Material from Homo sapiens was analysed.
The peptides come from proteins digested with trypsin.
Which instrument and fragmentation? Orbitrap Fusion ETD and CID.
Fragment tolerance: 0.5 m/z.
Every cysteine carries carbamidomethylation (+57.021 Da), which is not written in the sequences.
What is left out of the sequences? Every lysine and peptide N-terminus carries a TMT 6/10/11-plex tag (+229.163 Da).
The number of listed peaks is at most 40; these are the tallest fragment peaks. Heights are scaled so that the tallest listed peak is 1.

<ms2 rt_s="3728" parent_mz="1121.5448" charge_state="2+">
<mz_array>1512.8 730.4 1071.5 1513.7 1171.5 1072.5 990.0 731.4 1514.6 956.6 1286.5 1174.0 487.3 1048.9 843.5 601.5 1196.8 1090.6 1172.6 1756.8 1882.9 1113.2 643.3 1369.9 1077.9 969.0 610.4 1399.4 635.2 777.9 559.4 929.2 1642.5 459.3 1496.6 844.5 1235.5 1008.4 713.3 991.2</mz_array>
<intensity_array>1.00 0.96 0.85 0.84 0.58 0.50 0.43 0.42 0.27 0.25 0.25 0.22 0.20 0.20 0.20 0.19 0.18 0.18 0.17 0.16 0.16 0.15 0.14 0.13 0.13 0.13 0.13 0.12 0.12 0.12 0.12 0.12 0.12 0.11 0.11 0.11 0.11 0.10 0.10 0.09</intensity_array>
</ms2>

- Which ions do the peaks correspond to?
  643.3 (y6) | 730.4 (y7 +S) | 1008.4 (y9 +YD) | 1171.5 (y10 +Y) | 1286.5 (y11 +D) | 487.3 (b2 +QE) | 843.5 (b5 +LNE) | 956.6 (b6 +L) | 1071.5 (b7 +D) | 1512.8 (b10 +YYD) | 1882.9 (b14) | 713.3 (y7-NH3) | 459.3 (y4 or a2) | 731.4 (y7 isotope) | 844.5 (b5 isotope) | 1072.5 (b7 isotope) | 1172.6 (y10 isotope) | 1513.7 (b10 isotope)

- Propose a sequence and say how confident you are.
  * QELNELDYYDSPSVNAR (confidence 99%)

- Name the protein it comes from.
  Alpha-actinin-1 (ACTN1, P12814), residues 459 to 475.

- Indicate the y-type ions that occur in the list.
  y6, y7, y9, y10 and y11.

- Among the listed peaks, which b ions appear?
  b2, b5, b6, b7, b10 and b14.